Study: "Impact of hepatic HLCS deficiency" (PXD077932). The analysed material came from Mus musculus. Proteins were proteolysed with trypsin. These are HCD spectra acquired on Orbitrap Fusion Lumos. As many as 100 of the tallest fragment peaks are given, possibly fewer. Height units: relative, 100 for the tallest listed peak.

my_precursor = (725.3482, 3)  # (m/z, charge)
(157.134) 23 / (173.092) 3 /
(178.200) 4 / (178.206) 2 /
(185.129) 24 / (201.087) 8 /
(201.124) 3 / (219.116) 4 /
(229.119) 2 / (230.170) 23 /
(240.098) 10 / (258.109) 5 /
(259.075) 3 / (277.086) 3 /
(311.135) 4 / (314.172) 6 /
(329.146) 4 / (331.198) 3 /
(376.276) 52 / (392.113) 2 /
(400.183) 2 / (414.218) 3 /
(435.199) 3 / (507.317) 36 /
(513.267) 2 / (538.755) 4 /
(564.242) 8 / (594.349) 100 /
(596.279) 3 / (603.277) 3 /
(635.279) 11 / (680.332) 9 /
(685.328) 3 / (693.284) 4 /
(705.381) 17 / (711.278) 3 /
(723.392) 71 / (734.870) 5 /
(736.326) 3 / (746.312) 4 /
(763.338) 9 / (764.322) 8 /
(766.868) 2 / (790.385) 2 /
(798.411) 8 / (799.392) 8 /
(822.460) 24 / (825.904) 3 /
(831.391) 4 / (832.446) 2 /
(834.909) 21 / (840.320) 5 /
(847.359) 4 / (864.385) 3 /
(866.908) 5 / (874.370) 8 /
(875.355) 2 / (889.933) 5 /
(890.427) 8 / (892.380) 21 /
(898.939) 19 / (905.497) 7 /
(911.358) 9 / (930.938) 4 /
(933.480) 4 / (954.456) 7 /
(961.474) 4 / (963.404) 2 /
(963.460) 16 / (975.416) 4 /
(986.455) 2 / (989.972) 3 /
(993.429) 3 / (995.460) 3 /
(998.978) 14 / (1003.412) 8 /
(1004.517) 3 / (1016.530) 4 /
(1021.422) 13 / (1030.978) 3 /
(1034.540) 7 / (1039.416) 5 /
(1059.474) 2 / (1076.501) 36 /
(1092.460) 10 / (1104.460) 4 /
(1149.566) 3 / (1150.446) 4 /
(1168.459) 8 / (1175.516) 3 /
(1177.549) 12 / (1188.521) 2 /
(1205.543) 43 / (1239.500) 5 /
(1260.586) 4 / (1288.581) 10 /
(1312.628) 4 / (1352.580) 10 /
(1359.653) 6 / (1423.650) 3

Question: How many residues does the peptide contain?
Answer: The peptide is 16 residues long.

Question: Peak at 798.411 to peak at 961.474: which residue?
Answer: The two peaks differ by 163.063; this matches tyrosine (Y), residue mass 163.063.

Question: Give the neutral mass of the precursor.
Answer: The neutral mass is 2173.023 Da, from (m/z − 1.00728) × 3.

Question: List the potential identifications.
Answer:
- LAEQAERYDEM[+15.9949]VESMK[+229.1629] | almost certain

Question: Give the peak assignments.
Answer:
157.134	a2
173.092	int AE-CO
185.129	b2
201.087	int AE
201.124	int VE-CO
229.119	int VE
230.170	tag ion
240.098	int EQ-H2O
258.109	int EQ
259.075	int EM[+15.9949]-H2O
277.086	int EM[+15.9949]
311.135	int AEQ-H2O
314.172	b3
329.146	int AEQ
376.276	y1
392.113	int DEM[+15.9949]
400.183	int AEQA
435.199	int RYD
507.317	y2
513.267	b5
538.755	b9^2+
564.242	int ERYD
594.349	y3
603.277	b10^2+
705.381	y4-H2O
723.392	y4
734.870	y10-CH4SO^2+
766.868	y10^2+
798.411	b7
799.392	y11-CH4SO^2+
822.460	y5
831.391	y11^2+
834.909	y12-CH4SO^2+
866.908	y12^2+
898.939	y13-CH4SO^2+
905.497	y6-CH4SO
930.938	y13^2+
933.480	a8
961.474	b8
963.460	y14-CH4SO^2+
986.455	y14-H2O^2+
995.460	y14^2+
998.978	y15-CH4SO^2+
1030.978	y15^2+
1034.540	y7-CH4SO
1059.474	b9-NH3
1076.501	b9
1149.566	y8-CH4SO
1177.549	a10
1188.521	b10-NH3
1205.543	b10
1288.581	b11-CH4SO
1312.628	y9-CH4SO
1352.580	b11

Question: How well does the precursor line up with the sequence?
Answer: Calculated m/z 725.3484 implies an error of -0.3 ppm.

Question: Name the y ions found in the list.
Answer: y1, y2, y3, y4, y5, y10, y11, y12, y13, y14 and y15.